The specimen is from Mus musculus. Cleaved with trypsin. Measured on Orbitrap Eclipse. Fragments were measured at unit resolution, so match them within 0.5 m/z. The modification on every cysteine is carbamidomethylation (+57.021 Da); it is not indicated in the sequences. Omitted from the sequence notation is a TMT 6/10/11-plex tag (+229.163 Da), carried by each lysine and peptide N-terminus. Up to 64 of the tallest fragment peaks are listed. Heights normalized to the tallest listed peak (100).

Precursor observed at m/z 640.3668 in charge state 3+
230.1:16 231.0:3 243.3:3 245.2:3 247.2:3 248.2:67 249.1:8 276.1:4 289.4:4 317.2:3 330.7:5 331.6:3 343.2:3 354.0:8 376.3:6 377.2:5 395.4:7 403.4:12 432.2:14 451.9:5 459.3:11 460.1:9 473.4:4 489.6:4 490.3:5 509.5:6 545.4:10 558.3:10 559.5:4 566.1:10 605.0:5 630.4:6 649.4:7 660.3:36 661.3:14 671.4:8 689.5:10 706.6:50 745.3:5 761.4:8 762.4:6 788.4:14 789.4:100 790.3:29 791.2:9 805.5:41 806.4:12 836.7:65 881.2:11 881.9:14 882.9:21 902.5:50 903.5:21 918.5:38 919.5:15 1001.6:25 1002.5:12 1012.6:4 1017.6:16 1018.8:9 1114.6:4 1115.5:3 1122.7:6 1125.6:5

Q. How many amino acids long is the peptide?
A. Its length is 15 residues.

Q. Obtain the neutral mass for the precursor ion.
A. 1918.079 Da, which is the difference m/z − 1.00728 multiplied by 3.

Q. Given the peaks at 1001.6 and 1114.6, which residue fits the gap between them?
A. The match is leucine or isoleucine (L/I): gap 113.0, residue mass 113.1.

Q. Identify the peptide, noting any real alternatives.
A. NVSAAVMVLM[Oxidation]APGGK, probability 95%

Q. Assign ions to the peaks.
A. y1 376.3, y6(2+) 403.4, b7(2+) 451.9, y3-NH3 473.4, y3 490.3, y8(2+) 509.5, b9(2+) 558.3, y11(2+) 660.3, b12-H2O(2+) 706.6, y6-NH3 or y14(2+) 788.4, y6 805.5, y6+i 806.4, b7 902.5, b7+i 903.5, y7 918.5, y7+i 919.5, b8 1001.6, b8+i 1002.5, y8 1017.6, y8+i 1018.8, b9 1114.6, b9+i 1115.5

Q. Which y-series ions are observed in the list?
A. y1, y3, y6, y7, y8 and y11.